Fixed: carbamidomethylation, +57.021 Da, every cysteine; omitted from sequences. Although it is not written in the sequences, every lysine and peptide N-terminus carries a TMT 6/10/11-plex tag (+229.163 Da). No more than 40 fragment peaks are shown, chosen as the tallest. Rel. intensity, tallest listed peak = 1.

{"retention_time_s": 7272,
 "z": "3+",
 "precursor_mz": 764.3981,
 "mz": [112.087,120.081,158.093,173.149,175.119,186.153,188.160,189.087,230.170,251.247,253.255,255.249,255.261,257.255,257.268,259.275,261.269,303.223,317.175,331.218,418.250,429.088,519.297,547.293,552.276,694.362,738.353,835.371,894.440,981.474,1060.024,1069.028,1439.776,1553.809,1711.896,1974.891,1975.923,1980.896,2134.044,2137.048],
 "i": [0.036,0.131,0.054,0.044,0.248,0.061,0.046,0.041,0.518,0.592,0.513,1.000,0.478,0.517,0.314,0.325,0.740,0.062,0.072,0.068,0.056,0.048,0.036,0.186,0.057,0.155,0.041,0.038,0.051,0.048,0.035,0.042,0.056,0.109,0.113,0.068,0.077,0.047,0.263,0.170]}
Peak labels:
y1+ +R 175.119
y4+ +FTE 552.276
y5+ +W 738.353
b1+ +T 331.218
b2+ +S 418.250
b3+ +E 547.293
b4+ +F 694.362
b6+ +AE 894.440
b7+ +S 981.474
b9+ +TK 1439.776
b10+ +N 1553.809
y1-NH3+ 158.093
y6-NH3+ 835.371
a1+ 303.223
a3+ 519.297
Imm-R-NH3 112.087
Imm-F 120.081
whole tag 230.170
Shortlist:
1) TSEFAESTKNWFTER 0.99
Elemental formula: C97[13C]8H157N23[15N]2O32
Monoisotopic mass: 2290.1636 Da
Matched intensity: 26%
Backbone bonds with an ion: 10 of 14
Protein's organism: Cyprinodon variegatus

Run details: The sample analysed here came from Cyprinodon variegatus. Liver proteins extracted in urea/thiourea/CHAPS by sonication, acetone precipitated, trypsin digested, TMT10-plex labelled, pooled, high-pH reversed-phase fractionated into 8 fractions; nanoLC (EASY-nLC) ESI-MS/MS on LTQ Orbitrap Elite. Sample conditions: run type: fraction series; material: liver; sex: male; TMT mix: 5 ethinyl estradiol 100 ng/L pools and 5 solvent control (DMSO) pools; time: 7 days exposure. Cleaved with trypsin. The spectra were recorded on LTQ Orbitrap Elite.